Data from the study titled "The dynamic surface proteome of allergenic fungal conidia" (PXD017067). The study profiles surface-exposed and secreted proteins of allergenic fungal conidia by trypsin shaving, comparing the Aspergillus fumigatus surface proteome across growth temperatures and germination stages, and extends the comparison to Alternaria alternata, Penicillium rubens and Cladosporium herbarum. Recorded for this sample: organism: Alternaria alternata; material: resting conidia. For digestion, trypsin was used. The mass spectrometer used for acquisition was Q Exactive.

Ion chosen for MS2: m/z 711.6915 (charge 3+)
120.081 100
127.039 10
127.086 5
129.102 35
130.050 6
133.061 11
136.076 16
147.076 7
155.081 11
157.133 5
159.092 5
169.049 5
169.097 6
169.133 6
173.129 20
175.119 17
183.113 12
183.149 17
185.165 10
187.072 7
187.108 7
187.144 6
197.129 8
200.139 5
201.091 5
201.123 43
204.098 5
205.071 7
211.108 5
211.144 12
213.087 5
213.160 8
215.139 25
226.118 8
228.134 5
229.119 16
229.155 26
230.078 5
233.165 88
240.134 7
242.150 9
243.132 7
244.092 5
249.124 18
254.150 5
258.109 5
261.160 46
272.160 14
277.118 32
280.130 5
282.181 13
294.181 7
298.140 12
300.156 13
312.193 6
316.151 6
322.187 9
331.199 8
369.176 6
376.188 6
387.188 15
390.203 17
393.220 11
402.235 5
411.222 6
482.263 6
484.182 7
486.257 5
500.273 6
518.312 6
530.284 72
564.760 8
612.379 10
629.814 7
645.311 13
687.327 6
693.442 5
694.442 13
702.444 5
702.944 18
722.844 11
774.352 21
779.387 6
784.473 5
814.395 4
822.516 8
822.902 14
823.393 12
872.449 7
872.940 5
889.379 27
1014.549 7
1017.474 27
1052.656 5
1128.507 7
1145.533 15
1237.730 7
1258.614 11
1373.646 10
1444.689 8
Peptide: IFEVSLADLQKDEDHAFR (prob. 99%)
Modified residues: none
Elemental formula: C95H145N25O31
Calculated monoisotopic mass: 2132.0538 Da
Bond coverage: 15 of 17
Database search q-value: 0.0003
Protein match: Small ribosomal subunit protein eS1 (RPS1, A0A177DKQ3)
Precursor neutral mass: 2132.053 Da
Order not fixed by the main ion series: I1-F2, H15-A16
Annotated peaks: 120.081 = Imm-F, 169.097 = VS-H2O internal, 173.129 = SL-CO internal, 175.119 = y1, 183.113 = SL-H2O internal, 187.072 = AD internal, 187.108 = VS internal, 201.123 = SL internal, 211.108 = EV-H2O internal, 229.119 = EV internal, 233.165 = a2, 242.150 = LQ internal, 249.124 = FE-CO internal, 254.150 = SLA-H2O internal, 261.160 = b2, 272.160 = SLA internal, 277.118 = FE internal, 298.140 = EVS-H2O internal, 300.156 = LAD internal, 316.151 = EVS internal, 322.187 = y2, 376.188 = FEV internal, 387.188 = SLAD internal, 390.203 = b3, 530.284 = y4, 564.760 = y9-NH3²⁺, 629.814 = y10²⁺, 645.311 = y5, 687.327 = y11²⁺, 722.844 = y12²⁺, 774.352 = y6, 779.387 = y13²⁺, 814.395 = y14-NH3²⁺, 822.902 = y14²⁺, 889.379 = y7, 1017.474 = y8, 1128.507 = y9-NH3, 1145.533 = y9, 1258.614 = y10, 1373.646 = y11, 1444.689 = y12